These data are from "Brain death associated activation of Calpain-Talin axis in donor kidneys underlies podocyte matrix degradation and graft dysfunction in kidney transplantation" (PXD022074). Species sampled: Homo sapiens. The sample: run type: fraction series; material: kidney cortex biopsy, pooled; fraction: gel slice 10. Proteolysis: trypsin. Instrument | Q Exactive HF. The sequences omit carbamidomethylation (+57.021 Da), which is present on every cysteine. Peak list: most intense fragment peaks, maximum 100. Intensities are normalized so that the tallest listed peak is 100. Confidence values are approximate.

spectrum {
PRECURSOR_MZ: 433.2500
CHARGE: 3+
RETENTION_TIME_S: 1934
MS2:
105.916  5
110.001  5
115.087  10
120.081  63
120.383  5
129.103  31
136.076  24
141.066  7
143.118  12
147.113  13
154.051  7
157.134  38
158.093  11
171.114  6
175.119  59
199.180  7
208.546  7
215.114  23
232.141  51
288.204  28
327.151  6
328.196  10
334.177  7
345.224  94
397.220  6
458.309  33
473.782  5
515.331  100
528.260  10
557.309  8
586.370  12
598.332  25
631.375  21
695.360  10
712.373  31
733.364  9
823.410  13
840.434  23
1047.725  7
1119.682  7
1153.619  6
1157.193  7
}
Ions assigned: 143.118 int. GL-CO | 157.134 a2 | 158.093 y1-NH3 | 171.114 int. GL | 175.119 y1 | 215.114 y2-NH3 | 232.141 y2 | 328.196 y3-NH3 | 345.224 y3 | 458.309 y4 | 515.331 y5 | 557.309 y10++ | 586.370 y6 | 598.332 b5 | 712.373 b6 | 823.410 b8-NH3 | 840.434 b8
Potential peptides:
* ALRQENAGLLGR [confident]
Molecular formula: C54H96N20O17 | Mass error: +1.5 ppm | Backbone bonds with an ion: 8 of 11 | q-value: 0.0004 | Protein: Coiled-coil domain-containing protein 22 (CCDC22, O60826) | Species: Homo sapiens | Residues the ladder does not order: A1-L2, R3-E5